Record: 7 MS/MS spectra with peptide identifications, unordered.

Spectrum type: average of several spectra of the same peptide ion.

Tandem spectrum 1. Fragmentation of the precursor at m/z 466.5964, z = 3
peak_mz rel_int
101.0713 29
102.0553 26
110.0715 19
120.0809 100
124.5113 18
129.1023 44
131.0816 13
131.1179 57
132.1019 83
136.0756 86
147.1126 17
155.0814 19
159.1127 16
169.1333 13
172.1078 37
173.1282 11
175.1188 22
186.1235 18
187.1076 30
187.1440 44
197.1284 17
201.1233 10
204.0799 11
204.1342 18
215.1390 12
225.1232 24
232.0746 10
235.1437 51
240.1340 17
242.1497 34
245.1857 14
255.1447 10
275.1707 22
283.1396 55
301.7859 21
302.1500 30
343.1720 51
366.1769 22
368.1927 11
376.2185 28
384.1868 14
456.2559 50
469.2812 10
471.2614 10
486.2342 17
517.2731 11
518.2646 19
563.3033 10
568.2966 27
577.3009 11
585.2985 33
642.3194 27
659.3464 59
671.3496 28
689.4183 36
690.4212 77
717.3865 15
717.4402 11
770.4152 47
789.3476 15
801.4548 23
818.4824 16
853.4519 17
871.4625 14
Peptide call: RGELEGKPGQTLL
Probability correct: 0.99
Residues the ladder does not order: R1-E3, P8-T11
Interpreted peaks: y1 at 132.1019, y2 at 245.1857, b3 at 343.1720, b4 at 456.2559, b5 at 585.2985, b6 at 642.3194, b7 at 770.4152, b11(2+) at 577.3009, b10-17(2+) at 518.2646, b11-18(2+) at 568.2966, int. PGQ at 283.1396, int. PGQT at 384.1868, Q immonium at 101.0713, E immonium at 102.0553

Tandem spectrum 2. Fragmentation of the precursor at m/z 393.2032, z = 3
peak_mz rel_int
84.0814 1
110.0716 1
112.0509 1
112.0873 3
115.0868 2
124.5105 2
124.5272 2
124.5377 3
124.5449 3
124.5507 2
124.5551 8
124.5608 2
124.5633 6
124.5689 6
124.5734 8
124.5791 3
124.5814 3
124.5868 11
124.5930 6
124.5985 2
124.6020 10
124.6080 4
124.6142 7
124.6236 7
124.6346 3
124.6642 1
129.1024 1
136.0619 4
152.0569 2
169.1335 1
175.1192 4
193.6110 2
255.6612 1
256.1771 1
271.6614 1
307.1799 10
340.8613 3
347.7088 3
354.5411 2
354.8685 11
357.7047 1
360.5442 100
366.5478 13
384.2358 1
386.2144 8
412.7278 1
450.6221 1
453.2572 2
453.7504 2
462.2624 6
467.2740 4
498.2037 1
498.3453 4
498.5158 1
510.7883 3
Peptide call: RVQT[Phospho]ARPNR
Probability correct: 0.99
Residues the ladder does not order: R1-V2, P7-N8
Interpreted peaks: y1 at 175.1192, y3 at 386.2144, y3(2+) at 193.6110, y4(2+) at 271.6614, y5(2+) at 307.1799, b2 at 256.1771, b3 at 384.2358, y7-98(2+) at 412.7278, y8-98(2+) at 462.2624, b4-98 at 467.2740, b6-98(2+) at 347.7088, b8-98(2+) at 453.2572, p-98(3+) at 360.5442, R-17 immonium at 112.0873

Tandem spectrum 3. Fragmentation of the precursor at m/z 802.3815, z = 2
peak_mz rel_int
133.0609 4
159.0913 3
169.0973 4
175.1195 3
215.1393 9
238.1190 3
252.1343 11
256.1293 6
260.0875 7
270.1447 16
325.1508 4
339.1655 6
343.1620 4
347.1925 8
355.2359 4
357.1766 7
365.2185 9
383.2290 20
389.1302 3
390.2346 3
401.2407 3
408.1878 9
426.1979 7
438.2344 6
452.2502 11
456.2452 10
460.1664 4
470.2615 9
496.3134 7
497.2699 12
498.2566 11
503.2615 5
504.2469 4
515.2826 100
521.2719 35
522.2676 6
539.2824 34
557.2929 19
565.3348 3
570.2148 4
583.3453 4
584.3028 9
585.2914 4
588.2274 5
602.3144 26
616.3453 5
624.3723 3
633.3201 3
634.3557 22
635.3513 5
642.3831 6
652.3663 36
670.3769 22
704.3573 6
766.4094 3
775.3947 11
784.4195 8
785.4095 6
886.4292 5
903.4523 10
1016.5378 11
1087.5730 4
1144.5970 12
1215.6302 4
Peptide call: SGDEAGALQAANEAATK
Probability correct: 0.90
Residues the ladder does not order: S1-D3, N12-E13, A14-K17
Interpreted peaks: y4 at 390.2346, y6 at 633.3201, y7 at 704.3573, y8 at 775.3947, y9 at 903.4523, y10 at 1016.5378, y11 at 1087.5730, y12 at 1144.5970, y13 at 1215.6302, b3 at 260.0875, b4 at 389.1302, b5 at 460.1664, b7 at 588.2274, y9-17 at 886.4292, b7-18 at 570.2148

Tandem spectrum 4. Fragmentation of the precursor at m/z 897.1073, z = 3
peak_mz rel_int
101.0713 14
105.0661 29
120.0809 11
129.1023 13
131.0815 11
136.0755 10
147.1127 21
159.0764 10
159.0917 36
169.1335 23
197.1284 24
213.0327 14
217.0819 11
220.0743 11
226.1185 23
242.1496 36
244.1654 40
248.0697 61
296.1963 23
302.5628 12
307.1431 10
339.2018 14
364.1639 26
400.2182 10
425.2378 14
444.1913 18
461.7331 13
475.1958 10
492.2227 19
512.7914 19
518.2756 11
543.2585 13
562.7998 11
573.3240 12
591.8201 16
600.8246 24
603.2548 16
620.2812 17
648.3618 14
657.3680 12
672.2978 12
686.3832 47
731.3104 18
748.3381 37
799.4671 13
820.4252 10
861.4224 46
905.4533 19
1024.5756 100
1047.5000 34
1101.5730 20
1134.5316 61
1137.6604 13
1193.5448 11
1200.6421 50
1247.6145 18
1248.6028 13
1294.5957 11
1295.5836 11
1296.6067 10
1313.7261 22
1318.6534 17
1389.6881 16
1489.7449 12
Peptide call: SC[Carbamidomethyl]PVVEATQQSLAALSWLQQQGC[Carbamidomethyl]K
Probability correct: 0.99
Residues the ladder does not order: S1-C2, P3-V4, A7-L12
Interpreted peaks: y1 at 147.1127, y2 at 307.1431, y3 at 364.1639, y4 at 492.2227, y5 at 620.2812, y6 at 748.3381, y7 at 861.4224, y8 at 1047.5000, y9 at 1134.5316, y10 at 1247.6145, y11 at 1318.6534, y12 at 1389.6881, b2 at 248.0697, b4 at 444.1913, b5 at 543.2585, b6 at 672.2978, y1-18 at 129.1023, y4-17 at 475.1958, y5-17 at 603.2548, y6-17 at 731.3104, a2 at 220.0743, int. PVV at 296.1963, int. QSLA at 400.2182, int. PVVE at 425.2378, Q immonium at 101.0713, W immonium at 159.0917, y10 iso1 at 1248.6028

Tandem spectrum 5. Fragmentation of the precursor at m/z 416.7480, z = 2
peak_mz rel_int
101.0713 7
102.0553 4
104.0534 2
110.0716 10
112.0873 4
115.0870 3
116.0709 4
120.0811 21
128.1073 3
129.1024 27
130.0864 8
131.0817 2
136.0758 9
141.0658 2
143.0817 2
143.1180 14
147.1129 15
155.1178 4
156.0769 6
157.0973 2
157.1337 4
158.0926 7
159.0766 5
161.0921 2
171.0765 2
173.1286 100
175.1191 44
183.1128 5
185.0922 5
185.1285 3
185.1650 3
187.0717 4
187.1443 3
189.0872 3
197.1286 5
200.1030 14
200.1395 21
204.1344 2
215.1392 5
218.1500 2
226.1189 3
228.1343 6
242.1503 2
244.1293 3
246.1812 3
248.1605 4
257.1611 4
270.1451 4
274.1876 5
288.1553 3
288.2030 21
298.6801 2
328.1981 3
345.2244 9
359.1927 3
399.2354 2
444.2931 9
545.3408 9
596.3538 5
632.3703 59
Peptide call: SLSTVAVR
Probability correct: 0.99
Residues the ladder does not order: S1-L2
Interpreted peaks: y1 at 175.1191, y2 at 274.1876, y3 at 345.2244, y4 at 444.2931, y5 at 545.3408, y6 at 632.3703, b3 at 288.1553, y1-17 at 158.0926, y2-17 at 257.1611, y3-17 at 328.1981, b2-18 at 183.1128, b3-18 at 270.1451, a2 at 173.1286, int. ST-28 at 161.0921, int. ST-18 at 171.0765, int. ST at 189.0872, int. STVA at 359.1927, R-17 immonium at 112.0873

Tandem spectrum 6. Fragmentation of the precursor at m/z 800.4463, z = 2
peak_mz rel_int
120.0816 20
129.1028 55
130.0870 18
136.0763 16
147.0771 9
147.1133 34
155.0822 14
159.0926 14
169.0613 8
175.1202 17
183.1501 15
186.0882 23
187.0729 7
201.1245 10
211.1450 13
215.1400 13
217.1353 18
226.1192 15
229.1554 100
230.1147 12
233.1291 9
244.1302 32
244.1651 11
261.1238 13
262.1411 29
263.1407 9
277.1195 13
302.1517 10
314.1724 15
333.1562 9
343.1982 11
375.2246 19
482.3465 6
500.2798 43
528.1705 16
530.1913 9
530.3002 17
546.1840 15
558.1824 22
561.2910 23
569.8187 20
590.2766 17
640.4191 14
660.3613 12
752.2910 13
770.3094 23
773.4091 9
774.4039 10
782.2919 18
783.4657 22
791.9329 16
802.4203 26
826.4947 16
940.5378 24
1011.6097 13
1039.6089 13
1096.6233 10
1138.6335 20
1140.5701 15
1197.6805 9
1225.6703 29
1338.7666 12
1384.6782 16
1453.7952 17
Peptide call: RIIVSAWNVGELDK
Probability correct: 0.99
Residues the ladder does not order: R1-V4, S5-A6
Interpreted peaks: y1 at 147.1133, y2 at 262.1411, y3 at 375.2246, y5 at 561.2910, y6 at 660.3613, y7 at 774.4039, b4 at 482.3465, b6 at 640.4191, b7 at 826.4947, b8 at 940.5378, b9 at 1039.6089, b10 at 1096.6233, b11 at 1225.6703, b12 at 1338.7666, b13 at 1453.7952, y1-18 at 129.1028, y1-17 at 130.0870, y2-18 at 244.1302, a9 at 1011.6097, a11 at 1197.6805, p-17(2+) at 791.9329, W immonium at 159.0926, y2 iso1 at 263.1407

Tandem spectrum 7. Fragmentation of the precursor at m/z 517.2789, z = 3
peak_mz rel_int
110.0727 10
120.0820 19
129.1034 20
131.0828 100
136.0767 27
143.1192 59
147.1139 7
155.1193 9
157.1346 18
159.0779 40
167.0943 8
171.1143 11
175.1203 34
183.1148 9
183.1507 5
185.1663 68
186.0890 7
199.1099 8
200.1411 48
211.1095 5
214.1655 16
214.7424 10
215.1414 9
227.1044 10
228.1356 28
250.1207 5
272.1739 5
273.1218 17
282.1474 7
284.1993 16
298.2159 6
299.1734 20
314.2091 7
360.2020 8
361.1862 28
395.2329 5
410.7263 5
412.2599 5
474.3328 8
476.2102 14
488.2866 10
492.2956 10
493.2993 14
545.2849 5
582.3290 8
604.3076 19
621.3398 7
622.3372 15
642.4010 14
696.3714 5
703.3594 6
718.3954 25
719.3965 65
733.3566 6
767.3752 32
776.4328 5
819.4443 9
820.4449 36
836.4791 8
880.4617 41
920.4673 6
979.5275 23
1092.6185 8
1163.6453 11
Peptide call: SAN[Deamidated]IALVLYKDGER
Probability correct: 0.99
Residues the ladder does not order: S1-A2, N3-I4, G12-E13
Interpreted peaks: y1 at 175.1203, y3 at 361.1862, y4 at 476.2102, y5 at 604.3076, y6 at 767.3752, y7 at 880.4617, y8 at 979.5275, y9 at 1092.6185, y10 at 1163.6453, y10(2+) at 582.3290, b2 at 159.0779, a2 at 131.0828, int. ALV at 284.1993, int. IAL at 298.2159, Y immonium at 136.0767

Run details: The sample was sourced from Escherichia coli. The data were collected using HCD fragmentation.